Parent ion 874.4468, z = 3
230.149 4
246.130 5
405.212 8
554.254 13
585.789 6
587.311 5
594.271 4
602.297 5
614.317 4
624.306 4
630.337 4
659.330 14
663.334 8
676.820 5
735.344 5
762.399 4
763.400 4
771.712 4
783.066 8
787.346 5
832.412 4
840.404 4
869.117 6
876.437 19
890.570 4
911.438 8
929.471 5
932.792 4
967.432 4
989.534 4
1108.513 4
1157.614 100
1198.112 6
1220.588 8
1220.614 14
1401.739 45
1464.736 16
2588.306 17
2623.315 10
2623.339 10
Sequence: LYQMAQKDELPFPAINVNDSVTK
P(correct): 0.90
PTMs: none; Molecular formula: C117H185N29O37S; Monoisotopic mass: 2620.3207 Da; Mass error: -0.8 ppm; Explained intensity: 62%; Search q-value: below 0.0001; Protein: Adenosylhomocysteinase (ahcY, Q9ABH0); Protein positions: 197-219; Stretches of unproven order: L1-Q3, M4-Q6, K7-E9, P13-A14, N18-K23
Annotated peaks:
ion	m/z
y6	663.334
y7	762.399
y8	876.437
y9	989.534
y11	1157.614
y13	1401.739
b3	405.212
b6	735.344
b9^2+	554.254
b10	1220.588
b11^2+	659.330
b12	1464.736
y2-H2O	230.149
b10-NH3^2+	602.297

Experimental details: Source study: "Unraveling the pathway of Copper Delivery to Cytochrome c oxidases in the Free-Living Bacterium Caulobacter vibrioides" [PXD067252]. The sample material stems from Caulobacter vibrioides NA1000. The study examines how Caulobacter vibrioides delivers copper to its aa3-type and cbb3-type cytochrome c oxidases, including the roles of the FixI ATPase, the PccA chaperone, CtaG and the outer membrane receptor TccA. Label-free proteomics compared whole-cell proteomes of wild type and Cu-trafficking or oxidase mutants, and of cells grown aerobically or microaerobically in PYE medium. Sample conditions: strain: NA1000; material: whole cells. Protease used: trypsin. Measured on timsTOF Pro.